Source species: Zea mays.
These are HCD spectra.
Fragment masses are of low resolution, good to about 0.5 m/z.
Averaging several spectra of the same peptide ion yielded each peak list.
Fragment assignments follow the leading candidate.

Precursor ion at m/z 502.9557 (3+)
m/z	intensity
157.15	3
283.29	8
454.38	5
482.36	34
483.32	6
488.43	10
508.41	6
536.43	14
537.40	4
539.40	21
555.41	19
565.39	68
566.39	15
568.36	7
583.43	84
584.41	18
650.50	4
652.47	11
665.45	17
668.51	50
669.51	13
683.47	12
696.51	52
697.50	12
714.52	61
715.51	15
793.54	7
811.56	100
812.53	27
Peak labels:
y4: 488.43
y6: 714.52
y7: 811.56
b4: 482.36
b5: 583.43
b6: 696.51
b7: 793.54
b5-H2O: 565.39
a5: 555.41
b4 M+1: 483.32
b5 M+1: 584.41
b6 M+1: 697.50
y6 M+1: 715.51
y7 M+1: 812.53
Best match: RVPETLPPEVLEK
Reliability: fairly high
Could also be: none
Modifications: none
Matched intensity: 73%
Order not fixed by the main ion series: R1-E4, P8-E9, V10-K13